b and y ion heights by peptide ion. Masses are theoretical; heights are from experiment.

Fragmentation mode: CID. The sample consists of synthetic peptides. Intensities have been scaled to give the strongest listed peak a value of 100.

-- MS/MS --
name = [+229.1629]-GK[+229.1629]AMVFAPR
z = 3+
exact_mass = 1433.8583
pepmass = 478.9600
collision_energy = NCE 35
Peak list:
(175.119, 8) = y1
(272.172, 5) = y2
(287.192, 2) = b1
(322.728, 7) = b2++
(343.209, 4) = y3
(358.247, 8) = b3++
(396.215, 6) = y7++
(423.767, 36) = b4++
(490.277, 10) = y4
(546.836, 78) = b6++
(574.844, 6) = y8++
(582.354, 100) = b7++
(589.346, 11) = y5
(630.881, 13) = b8++
(644.450, 2) = b2
(720.386, 4) = y6
(791.423, 4) = y7

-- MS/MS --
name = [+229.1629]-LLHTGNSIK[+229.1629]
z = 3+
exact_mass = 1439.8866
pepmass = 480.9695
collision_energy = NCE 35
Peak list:
(288.700, 4) = y3++
(297.202, 21) = b3++
(343.254, 5) = b1
(347.726, 34) = b4++
(376.276, 100) = y1
(424.756, 30) = y6++
(433.258, 36) = b6++
(456.338, 23) = b2
(489.360, 38) = y2
(493.285, 2) = y7++
(533.316, 5) = b8++
(549.827, 2) = y8++
(576.392, 36) = y3
(593.397, 50) = b3
(690.435, 20) = y4
(694.445, 2) = b4
(747.456, 20) = y5
(751.466, 2) = b5
(848.504, 4) = y6

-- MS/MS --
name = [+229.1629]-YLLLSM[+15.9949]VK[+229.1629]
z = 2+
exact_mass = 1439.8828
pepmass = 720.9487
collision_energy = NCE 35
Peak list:
(376.276, 46) = y1
(393.234, 43) = b1
(411.751, 1) = y5++
(475.344, 24) = y2
(506.318, 65) = b2
(619.402, 100) = b3
(622.380, 20) = y3
(709.412, 53) = y4
(732.486, 64) = b4
(819.518, 31) = b5
(822.496, 43) = y5
(935.580, 51) = y6
(966.553, 14) = b6
(1048.664, 29) = y7
(1065.622, 35) = b7

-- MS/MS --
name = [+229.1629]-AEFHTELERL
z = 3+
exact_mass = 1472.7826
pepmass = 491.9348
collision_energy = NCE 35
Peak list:
(288.203, 7) = y2
(301.207, 2) = b1
(357.692, 52) = b4++
(380.714, 5) = y6++
(408.216, 31) = b5++
(417.246, 8) = y3
(430.250, 100) = b2
(472.737, 23) = b6++
(522.777, 53) = y8++
(529.279, 8) = b7++
(530.330, 30) = y4
(577.318, 46) = b3
(593.801, 7) = b8++
(659.372, 44) = y5
(671.851, 1) = b9++
(714.377, 10) = b4
(760.420, 73) = y6

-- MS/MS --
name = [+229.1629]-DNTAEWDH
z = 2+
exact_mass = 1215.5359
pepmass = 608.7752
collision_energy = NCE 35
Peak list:
(271.104, 15) = y2
(345.197, 7) = b1
(457.183, 20) = y3
(459.240, 4) = b2
(560.288, 7) = b3
(586.226, 21) = y4
(631.325, 14) = b4
(657.263, 2) = y5
(758.310, 2) = y6
(760.367, 63) = b5
(872.353, 4) = y7
(946.447, 31) = b6
(1061.474, 100) = b7

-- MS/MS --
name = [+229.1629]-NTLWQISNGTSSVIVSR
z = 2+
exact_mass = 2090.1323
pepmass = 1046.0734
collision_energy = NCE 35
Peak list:
(344.213, 12) = b1
(361.219, 4) = y3
(445.261, 27) = b2
(474.303, 11) = y4
(558.345, 44) = b3
(573.372, 3) = y5
(660.404, 5) = y6
(674.365, 2) = y13++
(744.424, 39) = b4
(747.436, 14) = y7
(767.405, 2) = y14++
(848.484, 7) = y8
(872.483, 79) = b5
(874.471, 4) = y16++
(905.505, 32) = y9
(985.567, 65) = b6
(1019.548, 30) = y10
(1072.599, 17) = b7
(1106.580, 100) = y11
(1186.642, 11) = b8
(1219.664, 57) = y12
(1243.663, 4) = b9
(1344.711, 6) = b10
(1347.723, 51) = y13
(1431.743, 4) = b11
(1518.775, 3) = b12
(1533.802, 56) = y14
(1617.843, 7) = b13
(1646.886, 15) = y15
(1730.927, 12) = b14
(1747.934, 9) = y16
(1829.996, 5) = b15
(1917.028, 7) = b16

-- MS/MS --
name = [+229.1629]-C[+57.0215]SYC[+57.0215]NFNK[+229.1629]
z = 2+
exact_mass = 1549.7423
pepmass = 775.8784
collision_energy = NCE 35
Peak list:
(376.276, 52) = y1
(390.201, 72) = b1
(456.234, 2) = y5++
(477.233, 45) = b2
(490.319, 57) = y2
(637.387, 48) = y3
(640.296, 47) = b3
(751.430, 53) = y4
(800.327, 28) = b4
(911.461, 74) = y5
(914.370, 47) = b5
(1061.438, 44) = b6
(1074.524, 51) = y6
(1161.556, 100) = y7
(1175.481, 55) = b7

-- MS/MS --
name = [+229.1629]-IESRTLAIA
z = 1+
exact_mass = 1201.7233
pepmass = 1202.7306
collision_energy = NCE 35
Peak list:
(343.254, 2) = b1
(472.297, 9) = b2
(559.329, 4) = b3
(644.409, 3) = y6
(715.430, 17) = b4
(731.441, 100) = y7
(816.478, 5) = b5
(860.484, 5) = y8
(929.562, 8) = b6
(1000.599, 37) = b7
(1113.683, 89) = b8

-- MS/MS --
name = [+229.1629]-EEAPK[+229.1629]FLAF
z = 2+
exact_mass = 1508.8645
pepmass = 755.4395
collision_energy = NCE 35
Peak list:
(359.213, 9) = b1
(488.255, 22) = b2
(507.305, 14) = b5++
(559.292, 14) = b3
(580.839, 21) = b6++
(637.381, 49) = b7++
(656.345, 2) = b4
(672.900, 100) = b8++
(854.534, 1) = y5
(951.586, 22) = y6
(1022.624, 16) = y7
(1151.666, 8) = y8

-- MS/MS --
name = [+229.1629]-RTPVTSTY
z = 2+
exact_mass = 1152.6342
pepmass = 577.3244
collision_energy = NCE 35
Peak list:
(182.081, 9) = y1
(283.129, 20) = y2
(342.224, 14) = b4++
(370.161, 14) = y3
(386.271, 14) = b1
(392.748, 15) = b5++
(436.264, 33) = b6++
(471.209, 11) = y4
(487.319, 100) = b2
(570.277, 3) = y5
(667.330, 29) = y6
(683.440, 20) = b4
(768.377, 15) = y7
(784.488, 14) = b5
(871.520, 14) = b6
(972.568, 8) = b7

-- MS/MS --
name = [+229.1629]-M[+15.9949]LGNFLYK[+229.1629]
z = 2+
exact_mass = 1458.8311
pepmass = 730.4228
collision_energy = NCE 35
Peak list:
(376.276, 100) = y1
(377.206, 68) = b1
(400.249, 1) = y4++
(485.782, 2) = y6++
(490.290, 15) = b2
(539.339, 54) = y2
(542.324, 3) = y7++
(547.311, 10) = b3
(652.423, 46) = y3
(661.354, 19) = b4
(799.492, 24) = y4
(808.422, 13) = b5
(913.534, 20) = y5
(921.507, 31) = b6
(970.556, 41) = y6
(1083.640, 50) = y7
(1084.570, 42) = b7

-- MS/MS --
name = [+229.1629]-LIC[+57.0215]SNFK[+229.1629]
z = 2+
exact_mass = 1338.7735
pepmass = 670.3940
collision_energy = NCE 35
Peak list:
(343.254, 88) = b1
(376.276, 45) = y1
(456.338, 65) = b2
(523.344, 14) = y2
(616.369, 24) = b3
(637.387, 41) = y3
(703.401, 8) = b4
(724.419, 42) = y4
(817.444, 20) = b5
(884.450, 100) = y5
(964.512, 22) = b6
(997.534, 92) = y6